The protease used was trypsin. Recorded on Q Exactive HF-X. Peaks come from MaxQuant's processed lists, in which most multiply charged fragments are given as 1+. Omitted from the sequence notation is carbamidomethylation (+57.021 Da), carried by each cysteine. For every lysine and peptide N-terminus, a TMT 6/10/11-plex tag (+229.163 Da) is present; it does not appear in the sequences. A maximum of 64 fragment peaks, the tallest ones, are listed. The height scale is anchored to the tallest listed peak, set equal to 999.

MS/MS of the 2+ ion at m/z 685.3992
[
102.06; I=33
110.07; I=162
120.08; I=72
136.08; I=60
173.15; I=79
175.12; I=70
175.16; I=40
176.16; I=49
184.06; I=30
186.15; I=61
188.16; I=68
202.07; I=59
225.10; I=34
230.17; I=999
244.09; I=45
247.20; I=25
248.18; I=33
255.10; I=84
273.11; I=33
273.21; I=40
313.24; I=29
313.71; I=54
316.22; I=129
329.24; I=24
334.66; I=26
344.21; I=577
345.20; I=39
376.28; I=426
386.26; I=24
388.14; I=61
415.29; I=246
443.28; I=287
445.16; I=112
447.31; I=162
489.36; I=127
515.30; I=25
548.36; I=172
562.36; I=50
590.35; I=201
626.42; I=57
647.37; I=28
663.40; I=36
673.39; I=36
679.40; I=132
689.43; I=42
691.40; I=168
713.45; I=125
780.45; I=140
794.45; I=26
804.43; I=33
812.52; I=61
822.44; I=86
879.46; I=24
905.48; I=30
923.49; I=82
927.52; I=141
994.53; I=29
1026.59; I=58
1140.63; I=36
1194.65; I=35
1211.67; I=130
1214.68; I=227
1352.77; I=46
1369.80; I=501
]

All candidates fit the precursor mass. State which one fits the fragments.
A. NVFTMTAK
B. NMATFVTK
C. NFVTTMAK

A fits best.

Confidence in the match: secure
Marked peaks:
* 376.28 = y1
* 447.31 = y2
* 548.36 = y3
* 679.40 = y4
* 780.45 = y5
* 927.52 = y6
* 1026.59 = y7
* 344.21 = b1
* 443.28 = b2
* 590.35 = b3
* 691.40 = b4
* 822.44 = b5
* 923.49 = b6
* 994.53 = b7
* 673.39 = b4-H2O
* 804.43 = b5-H2O
* 905.48 = b6-H2O
* 316.22 = a1
* 415.29 = a2
* 562.36 = a3
* 794.45 = a5
* 1369.80 = prec
* 120.08 = imm. F
* 230.17 = cleaved tag